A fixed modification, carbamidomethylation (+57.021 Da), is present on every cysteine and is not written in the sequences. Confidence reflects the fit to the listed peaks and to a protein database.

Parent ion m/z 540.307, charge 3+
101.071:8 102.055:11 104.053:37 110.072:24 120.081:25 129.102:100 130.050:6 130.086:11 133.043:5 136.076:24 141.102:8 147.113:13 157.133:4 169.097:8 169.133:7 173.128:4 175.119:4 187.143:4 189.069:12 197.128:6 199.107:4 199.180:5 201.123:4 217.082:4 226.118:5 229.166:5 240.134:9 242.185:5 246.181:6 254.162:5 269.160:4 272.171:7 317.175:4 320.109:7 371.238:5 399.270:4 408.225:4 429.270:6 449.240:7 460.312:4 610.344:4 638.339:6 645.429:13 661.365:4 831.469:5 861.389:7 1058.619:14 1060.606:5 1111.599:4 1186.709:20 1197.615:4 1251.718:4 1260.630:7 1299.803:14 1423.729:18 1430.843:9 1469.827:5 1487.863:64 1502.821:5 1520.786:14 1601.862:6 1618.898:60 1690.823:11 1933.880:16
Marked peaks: y1 (147.113) | y2 (246.181) | y4 (460.312) | y6 (645.429) | y10 (1058.619) | y11 (1186.709) | y12 (1299.803) | y13 (1430.843) | y14 (1487.863) | b2 (189.069) | b3 (320.109) | b8 (861.389) | b12 (1260.630) | y1-H2O (129.102) | y1-NH3 (130.086) | precursor (1618.898) | Imm-E (102.055) | Imm-M (104.053)
Call: MGMLKGENLGKTIVK, high, 99%
Chemical formula: C70H127N19O20S2
From protein: Prostaglandin reductase 1 (Ptgr1, Q91YR9)
Species: Mus musculus
Order not shown by the fragments: G6-N8, G10-K11

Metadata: The material is from Mus musculus. Which protease was used? None; the peptides were measured undigested. The instrument in this experiment was Q Exactive.